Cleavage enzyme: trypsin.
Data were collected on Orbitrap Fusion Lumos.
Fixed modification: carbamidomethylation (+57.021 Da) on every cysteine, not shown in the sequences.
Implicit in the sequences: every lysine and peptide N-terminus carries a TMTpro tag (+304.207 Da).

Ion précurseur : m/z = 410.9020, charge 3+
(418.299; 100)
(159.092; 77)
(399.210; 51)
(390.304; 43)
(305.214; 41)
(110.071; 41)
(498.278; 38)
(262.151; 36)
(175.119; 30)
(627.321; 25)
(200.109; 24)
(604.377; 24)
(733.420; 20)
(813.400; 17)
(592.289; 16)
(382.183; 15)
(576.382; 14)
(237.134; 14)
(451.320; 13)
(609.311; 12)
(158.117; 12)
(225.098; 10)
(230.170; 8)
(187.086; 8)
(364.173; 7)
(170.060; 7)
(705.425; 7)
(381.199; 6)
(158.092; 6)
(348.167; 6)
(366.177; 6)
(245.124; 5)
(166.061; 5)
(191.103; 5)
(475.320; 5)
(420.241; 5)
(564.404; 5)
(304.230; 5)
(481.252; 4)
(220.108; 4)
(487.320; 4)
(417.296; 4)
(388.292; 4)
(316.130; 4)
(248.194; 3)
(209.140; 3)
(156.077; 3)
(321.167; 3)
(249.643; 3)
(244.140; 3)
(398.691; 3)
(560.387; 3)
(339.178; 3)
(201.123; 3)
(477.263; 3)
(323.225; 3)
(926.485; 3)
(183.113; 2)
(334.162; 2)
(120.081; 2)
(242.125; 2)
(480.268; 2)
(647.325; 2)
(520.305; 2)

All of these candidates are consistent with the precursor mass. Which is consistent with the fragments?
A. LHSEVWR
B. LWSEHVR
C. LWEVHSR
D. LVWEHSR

Chosen: C (LWEVHSR). A count of matched b and y ions gives 3 for A, 5 for B, 11 for C and 6 for D.

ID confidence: 0.99
Peak assignments: {"110.071": "imm. H", "158.092": "y1-NH3", "159.092": "imm. W", "175.119": "y1", "191.103": "y3-H2O++", "200.109": "y3++", "209.140": "VH-CO internal", "225.098": "HS internal", "237.134": "VH internal", "244.140": "y2-H2O", "245.124": "y2-NH3", "249.643": "y4++", "262.151": "y2", "305.214": "tag ion", "316.130": "WE internal", "348.167": "EVH-H2O internal", "366.177": "EVH internal", "381.199": "y3-H2O", "382.183": "y3-NH3", "390.304": "a1", "398.691": "y6-NH3++", "399.210": "y3", "418.299": "b1", "480.268": "y4-H2O", "481.252": "y4-NH3", "498.278": "y4", "576.382": "a2", "604.377": "b2", "609.311": "y5-H2O", "627.321": "y5", "705.425": "a3", "733.420": "b3", "813.400": "y6"}